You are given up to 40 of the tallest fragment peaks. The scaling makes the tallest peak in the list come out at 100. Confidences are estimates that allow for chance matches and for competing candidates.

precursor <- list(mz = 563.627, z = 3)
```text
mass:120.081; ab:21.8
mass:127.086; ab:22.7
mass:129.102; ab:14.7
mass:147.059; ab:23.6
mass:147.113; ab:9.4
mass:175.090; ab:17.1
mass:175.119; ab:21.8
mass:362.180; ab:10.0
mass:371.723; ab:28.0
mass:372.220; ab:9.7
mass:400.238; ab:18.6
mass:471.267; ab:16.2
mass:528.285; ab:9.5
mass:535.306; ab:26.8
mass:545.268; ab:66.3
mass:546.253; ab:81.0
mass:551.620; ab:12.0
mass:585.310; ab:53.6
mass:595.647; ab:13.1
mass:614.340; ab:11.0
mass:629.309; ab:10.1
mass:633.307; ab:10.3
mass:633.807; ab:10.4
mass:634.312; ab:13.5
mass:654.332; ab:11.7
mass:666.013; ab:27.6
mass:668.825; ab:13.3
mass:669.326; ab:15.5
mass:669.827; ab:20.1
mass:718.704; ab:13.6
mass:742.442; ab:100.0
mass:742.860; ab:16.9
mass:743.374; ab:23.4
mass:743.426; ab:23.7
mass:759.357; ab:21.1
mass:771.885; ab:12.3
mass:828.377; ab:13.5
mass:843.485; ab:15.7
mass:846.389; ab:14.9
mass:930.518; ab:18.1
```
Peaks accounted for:
y1 +K	147.113
y6	742.442
y6²⁺	371.723
y7 +T	843.485
y8 +S	930.518
b5	471.267
b6 +G	528.285
b7 +G	585.310
b8 +C[Propionamide]	759.357
b9 +S	846.389
b13²⁺	629.309
b15²⁺ +VW	771.885
y1-H2O	129.102
b9-H2O	828.377
Possible sequences:
- RTGGVGGC[Propionamide]STPGRVWK, probable, 90%
PTMs: propionamide on C8 | Share of listed intensity explained: 38% | Source protein: Large ribosomal subunit protein uL3 (rplC, B2UMU0)

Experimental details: This sample is of Akkermansia muciniphila ATCC BAA-835 origin. The sample: strain: MucT (ATCC BAA-835); material: cells; medium: basal medium; treatment: vehicle control; time: 12 h. Cleaved with trypsin. Note that the data were acquired on Orbitrap Exploris 480 with HCD fragmentation.